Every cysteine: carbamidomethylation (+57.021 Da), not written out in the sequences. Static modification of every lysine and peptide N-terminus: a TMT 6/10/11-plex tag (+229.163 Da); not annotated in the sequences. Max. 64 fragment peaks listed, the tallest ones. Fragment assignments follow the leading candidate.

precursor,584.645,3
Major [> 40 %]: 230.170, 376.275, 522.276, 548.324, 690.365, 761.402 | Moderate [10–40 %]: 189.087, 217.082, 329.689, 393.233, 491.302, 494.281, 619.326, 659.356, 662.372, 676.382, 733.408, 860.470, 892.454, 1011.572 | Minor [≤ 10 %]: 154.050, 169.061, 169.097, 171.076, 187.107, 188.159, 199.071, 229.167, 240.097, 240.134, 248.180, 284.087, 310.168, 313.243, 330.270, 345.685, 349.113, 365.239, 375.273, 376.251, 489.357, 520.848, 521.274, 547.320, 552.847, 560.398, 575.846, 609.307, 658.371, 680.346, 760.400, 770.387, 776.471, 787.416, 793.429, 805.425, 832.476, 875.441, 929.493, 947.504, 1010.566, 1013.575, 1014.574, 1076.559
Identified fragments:
- 376.28: y1 +K
- 491.30: y2 +D
- 548.32: y3 +G
- 676.38: y4 +Q
- 805.43: y5 +E
- 892.45: y6 +S
- 680.35: y11(2+)
- 393.23: b1 +Y
- 522.28: b2 +E
- 619.33: b3 +P
- 690.37: b4 +A
- 761.40: b5 +A
- 860.47: b6 +V
- 947.50: b7 +S
- 658.37: y4-H2O
- 659.36: y4-NH3
- 329.69: y4-H2O(2+)
- 787.42: y5-H2O
- 929.49: b7-H2O
- 365.24: a1
- 494.28: a2
- 662.37: a4
- 733.41: a5
- 832.48: a6
- 169.10: int. PA
- 187.11: int. VS
- 189.09: int. SE-CO
- 199.07: int. SE-H2O
- 217.08: int. SE
- 240.13: int. PAA
- 230.17: cleaved tag
Hits: {"YEPAAVSEQGDK": "near certain"}
Elemental formula: C71[13C]8H124N16[15N]2O26
Theoretical neutral mass: 1750.9143 Da
Bonds covered: 11 of 11
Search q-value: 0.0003
Protein's organism: Homo sapiens
Precursor neutral mass: 1750.913 Da

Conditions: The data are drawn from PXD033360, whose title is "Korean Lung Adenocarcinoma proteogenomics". Source species: Homo sapiens. Experimental condition: material: lung tissue; clinical group: never-smoker lung adenocarcinoma without EGFR or ALK alteration; extract: tryptic peptides, high-pH reversed-phase fraction, global proteome; fraction: 20. The enzyme used for digestion was trypsin. Instrument: Q Exactive; fragmentation: HCD.